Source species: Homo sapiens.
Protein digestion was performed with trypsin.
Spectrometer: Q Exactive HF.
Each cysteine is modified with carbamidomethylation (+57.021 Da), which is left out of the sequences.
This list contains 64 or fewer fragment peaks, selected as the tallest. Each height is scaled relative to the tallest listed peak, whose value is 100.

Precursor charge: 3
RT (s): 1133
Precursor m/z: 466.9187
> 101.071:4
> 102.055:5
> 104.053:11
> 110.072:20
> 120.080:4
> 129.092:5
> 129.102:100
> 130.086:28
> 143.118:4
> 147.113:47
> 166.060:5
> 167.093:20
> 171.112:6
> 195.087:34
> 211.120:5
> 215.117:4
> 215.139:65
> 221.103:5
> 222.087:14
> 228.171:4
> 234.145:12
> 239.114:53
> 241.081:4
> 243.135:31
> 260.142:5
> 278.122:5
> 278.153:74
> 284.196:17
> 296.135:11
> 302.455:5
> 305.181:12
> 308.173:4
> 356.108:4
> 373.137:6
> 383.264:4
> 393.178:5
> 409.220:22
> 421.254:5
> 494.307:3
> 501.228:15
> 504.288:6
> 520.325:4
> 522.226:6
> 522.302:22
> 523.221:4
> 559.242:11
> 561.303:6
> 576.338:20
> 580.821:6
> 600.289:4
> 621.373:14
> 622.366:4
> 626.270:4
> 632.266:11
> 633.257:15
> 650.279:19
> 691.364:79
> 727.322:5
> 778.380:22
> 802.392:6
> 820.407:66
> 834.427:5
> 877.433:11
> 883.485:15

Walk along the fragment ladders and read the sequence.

The precursor sits at m/z 466.9187 with charge 3+, so the neutral mass is 1397.734 Da.

y ladder (C-terminus first), start = water + proton (19.018):
y1 147.113: +128.095 = K
y2 278.153: +131.040 = M
y3 393.178: +115.025 = D
y4 522.226: +129.048 = E
y5 650.279: +128.053 = Q
y6 778.380: +128.101 = K
y7 877.433: +99.053 = V
Interval from the last y ion to the full peptide (MH+): 521.31 = a gap of unknown composition

b ladder, read from the N-terminal end, beginning with a proton (1.007):
b2 239.114: +238.107 = perhaps H + T (order unknown)
b3 296.135: +57.021 = G
b4 409.220: +113.085 = L/I
b5 522.302: +113.082 = L/I
b6 621.373: +99.071 = V

Result: [238.107 Da]GLLVKQEDMK, incomplete where a mass is shown. L stands for leucine or isoleucine, which have the same mass.

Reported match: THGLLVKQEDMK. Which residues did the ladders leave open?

- TH: calculated 238.107, observed 238.107
Whole peptide: calculated 1397.734 Da, measured 1397.734.

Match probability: 99%
Fragment matches:
m/z 101.071: immonium Q
m/z 102.055: immonium E
m/z 104.053: immonium M
m/z 110.072: immonium H
m/z 129.102: y1-H2O
m/z 130.086: y1-NH3
m/z 143.118: int. GL-CO
m/z 147.113: y1
m/z 167.093: int. HG-CO
m/z 171.112: int. GL
m/z 195.087: int. HG
m/z 211.120: a2
m/z 221.103: b2-H2O
m/z 228.171: int. VK
m/z 239.114: b2
m/z 260.142: y2-H2O
m/z 278.122: b3-H2O
m/z 278.153: y2
m/z 284.196: int. GLL
m/z 296.135: b3
m/z 308.173: int. HGL
m/z 373.137: int. QED
m/z 383.264: int. GLLV
m/z 393.178: y3
m/z 409.220: b4
m/z 421.254: int. HGLL
m/z 494.307: a5
m/z 501.228: int. KQED
m/z 504.288: b5-H2O
m/z 522.226: y4
m/z 522.302: b5
m/z 561.303: b10++
m/z 580.821: y10++
m/z 621.373: b6
m/z 632.266: y5-H2O
m/z 633.257: y5-NH3
m/z 650.279: y5
m/z 778.380: y6
m/z 877.433: y7